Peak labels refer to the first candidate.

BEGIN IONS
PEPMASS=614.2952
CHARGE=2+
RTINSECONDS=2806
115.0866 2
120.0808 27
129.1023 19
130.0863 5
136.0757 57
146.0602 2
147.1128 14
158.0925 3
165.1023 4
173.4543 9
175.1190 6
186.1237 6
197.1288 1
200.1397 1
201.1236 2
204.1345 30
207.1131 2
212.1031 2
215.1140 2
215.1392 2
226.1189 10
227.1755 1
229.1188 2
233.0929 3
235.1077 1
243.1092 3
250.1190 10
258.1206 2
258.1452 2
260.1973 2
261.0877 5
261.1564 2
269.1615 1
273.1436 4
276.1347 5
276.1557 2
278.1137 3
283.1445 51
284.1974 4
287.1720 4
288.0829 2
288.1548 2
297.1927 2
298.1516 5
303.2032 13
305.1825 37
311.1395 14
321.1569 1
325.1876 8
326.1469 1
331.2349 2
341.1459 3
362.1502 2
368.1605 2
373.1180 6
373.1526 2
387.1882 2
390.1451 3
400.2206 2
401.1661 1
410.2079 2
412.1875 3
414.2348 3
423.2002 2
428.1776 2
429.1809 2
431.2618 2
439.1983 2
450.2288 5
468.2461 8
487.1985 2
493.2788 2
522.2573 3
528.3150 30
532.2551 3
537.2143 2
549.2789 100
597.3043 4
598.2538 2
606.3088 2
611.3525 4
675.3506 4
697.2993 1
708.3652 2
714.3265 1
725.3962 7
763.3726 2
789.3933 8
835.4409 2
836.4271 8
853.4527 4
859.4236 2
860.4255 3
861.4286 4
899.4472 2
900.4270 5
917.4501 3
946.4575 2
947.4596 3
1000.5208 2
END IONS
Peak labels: 136.0757: Imm-Y, 283.1445: a2, 204.1345: y2, 528.3150: y5, 120.0808: Imm-F, 129.1023: y1-H2O, 147.1128: y1, 311.1395: b2, 303.2032: y3, 325.1876: PQV internal, 789.3933: y7, 725.3962: y7-CH4SO, 186.1237: y2-H2O, 130.0863: y1-NH3, 900.4270: y8-NH3, 675.3506: y6, 853.4527: y8-CH4SO, 611.3525: y6-CH4SO, 917.4501: y8, 414.2348: y4-NH3, 390.1451: QNM[+15.9949] internal, 373.1526: M[+15.9949]PQ internal, 487.1985: QNM[+15.9949]P internal, 431.2618: y4, 1000.5208: y9-CH4SO, 537.2143: FQNM[+15.9949] internal, 439.1983: b3
First choice: YFQNM[+15.9949]PQVGK (99%)
Modifications: oxidation on M5 | Elemental formula: C55H82N14O16S | Monoisotopic mass: 1226.5754 Da | Mass error: +0.4 ppm | Matched intensity: 48% | Bonds covered: 8 of 9 | Neutral mass: 1226.576 Da | Residues whose order the peaks leave open: Y1-F2

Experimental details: Sample organism: Fusobacterium nucleatum subsp. nucleatum ATCC 23726. Experimental condition: strain: ATCC 23726; material: cells; genome: NZ_CP028109.1. Proteins were proteolysed with trypsin. Mass spectrometer: Orbitrap Fusion. Fragmentation method: HCD.